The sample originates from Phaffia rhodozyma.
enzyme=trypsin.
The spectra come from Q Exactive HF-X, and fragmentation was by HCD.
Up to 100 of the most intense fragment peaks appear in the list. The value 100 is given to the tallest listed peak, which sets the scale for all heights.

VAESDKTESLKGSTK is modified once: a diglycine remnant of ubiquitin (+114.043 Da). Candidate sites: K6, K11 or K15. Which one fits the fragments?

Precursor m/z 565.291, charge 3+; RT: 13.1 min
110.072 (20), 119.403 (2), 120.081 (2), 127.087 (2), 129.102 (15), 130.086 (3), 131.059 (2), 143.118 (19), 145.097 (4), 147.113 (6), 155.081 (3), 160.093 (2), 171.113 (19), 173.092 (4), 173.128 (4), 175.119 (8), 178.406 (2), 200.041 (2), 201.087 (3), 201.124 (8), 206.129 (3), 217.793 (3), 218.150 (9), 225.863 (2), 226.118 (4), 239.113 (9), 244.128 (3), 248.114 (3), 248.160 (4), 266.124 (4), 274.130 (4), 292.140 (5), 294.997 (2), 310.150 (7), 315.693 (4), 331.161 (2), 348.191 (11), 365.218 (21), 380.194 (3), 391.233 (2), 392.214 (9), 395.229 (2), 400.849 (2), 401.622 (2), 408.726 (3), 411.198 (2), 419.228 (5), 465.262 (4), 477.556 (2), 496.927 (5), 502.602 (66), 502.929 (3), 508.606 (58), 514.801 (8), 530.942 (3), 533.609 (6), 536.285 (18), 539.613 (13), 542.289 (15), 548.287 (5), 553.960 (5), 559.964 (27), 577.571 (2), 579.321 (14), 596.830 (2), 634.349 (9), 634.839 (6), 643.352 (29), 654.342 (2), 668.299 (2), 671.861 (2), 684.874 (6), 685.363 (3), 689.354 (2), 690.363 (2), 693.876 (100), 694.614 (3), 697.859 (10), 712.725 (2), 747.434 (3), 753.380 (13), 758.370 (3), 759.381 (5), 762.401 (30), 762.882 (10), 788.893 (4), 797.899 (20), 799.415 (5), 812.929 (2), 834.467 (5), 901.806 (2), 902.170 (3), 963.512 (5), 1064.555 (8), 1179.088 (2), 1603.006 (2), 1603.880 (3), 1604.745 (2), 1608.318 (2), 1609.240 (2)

Localized to K11: VAESDKTESLK(gg)GSTK. The fragment evidence, y(1) at 147.113, y(2) at 248.160 and y(4) at 392.214, agrees with K11 but not with K15. There is a fit between y(5) at 634.349, y(7) at 834.467 and y(9) at 1064.555 and K11, and none between y(5) at 634.349, y(7) at 834.467 and y(9) at 1064.555 and K6.

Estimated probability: 99%
Peaks accounted for: 365.218 y(6)-H2O++ | 797.899 y(14)++ | 143.118 a(2) | 171.113 b(2) | 129.102 y(1)-H2O | 753.380 y(13)-H2O++ | 697.859 y(12)++ | 392.214 y(4) | 634.349 y(5) | 1064.555 y(9) | 147.113 y(1) | 834.467 y(7) | 963.512 y(8) | 788.893 y(14)-H2O++ | 248.160 y(2) | 747.434 y(6) | 130.086 y(1)-NH3 | 596.830 y(10)++ | 654.342 y(11)++ | 331.161 SDK internal